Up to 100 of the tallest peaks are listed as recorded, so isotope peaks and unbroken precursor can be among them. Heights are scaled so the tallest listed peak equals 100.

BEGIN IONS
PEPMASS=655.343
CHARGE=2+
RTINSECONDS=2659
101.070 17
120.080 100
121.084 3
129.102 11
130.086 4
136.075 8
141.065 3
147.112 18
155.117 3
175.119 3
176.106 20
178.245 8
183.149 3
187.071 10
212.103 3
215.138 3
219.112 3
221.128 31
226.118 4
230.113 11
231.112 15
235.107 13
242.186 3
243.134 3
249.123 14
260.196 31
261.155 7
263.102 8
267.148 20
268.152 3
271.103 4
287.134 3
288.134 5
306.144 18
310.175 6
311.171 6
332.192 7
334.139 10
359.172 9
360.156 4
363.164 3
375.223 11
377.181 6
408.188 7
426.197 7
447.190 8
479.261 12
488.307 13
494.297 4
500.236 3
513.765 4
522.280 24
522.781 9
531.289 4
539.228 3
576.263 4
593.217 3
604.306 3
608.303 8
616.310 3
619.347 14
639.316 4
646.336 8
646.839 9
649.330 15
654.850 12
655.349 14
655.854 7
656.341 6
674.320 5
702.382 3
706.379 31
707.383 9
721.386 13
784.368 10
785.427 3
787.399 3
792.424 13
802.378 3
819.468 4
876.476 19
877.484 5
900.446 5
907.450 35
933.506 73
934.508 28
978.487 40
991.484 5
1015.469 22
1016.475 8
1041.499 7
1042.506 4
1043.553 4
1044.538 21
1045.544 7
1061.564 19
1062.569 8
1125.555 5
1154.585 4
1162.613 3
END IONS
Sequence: FTQGGLSMLDIK
Confidence in the match: 99%
PTMs: none; Formula: C58H96N14O18S; Calculated mass: 1308.6748 Da; Bonds covered: 10 of 11; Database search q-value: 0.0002; Observed mass: 1308.671 Da; Order not fixed by the main ion series: none
Assigned peaks: 101.070 imm(Q), 120.080 imm(F), 121.084 imm(F)+i, 129.102 y1-H2O, 130.086 y1-NH3, 147.112 y1, 212.103 internal TQ-H2O, 221.128 a2, 230.113 internal TQ, 231.112 b2-H2O, 242.186 y2-H2O, 249.123 b2, 260.196 y2, 287.134 internal TQG, 359.172 b3-H2O, 360.156 b3-NH3, 375.223 y3, 377.181 b3, 447.190 internal SMLD, 488.307 y4, 522.280 y10-H2O^2, 522.781 y10-H2O^2+i, 531.289 y10^2, 604.306 b6, 619.347 y5, 646.336 prec-H2O^2, 646.839 prec-H2O^2+i, 706.379 y6, 707.383 y6+i, 819.468 y7, 933.506 y9, 934.508 y9+i, 1043.553 y10-H2O, 1044.538 y10-NH3, 1045.544 y10-NH3+i, 1061.564 y10, 1062.569 y10+i, 1162.613 y11
Likely also present: ADFADALEFANK, 2+, precursor 656.31. Ions: 187.071 b2, 261.155 y2, 332.192 y3, 334.139 b3, 479.261 y4, 608.303 y5, 721.386 y6, 792.424 y7, 907.450 y8, 978.487 y9, 1125.555 y10

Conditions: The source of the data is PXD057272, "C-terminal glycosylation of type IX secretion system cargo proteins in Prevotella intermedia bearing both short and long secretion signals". Biological source: Prevotella intermedia ATCC 25611 = DSM 20706. Enzyme: trypsin. Mass spectrometer Orbitrap Fusion Lumos, fragmentation HCD.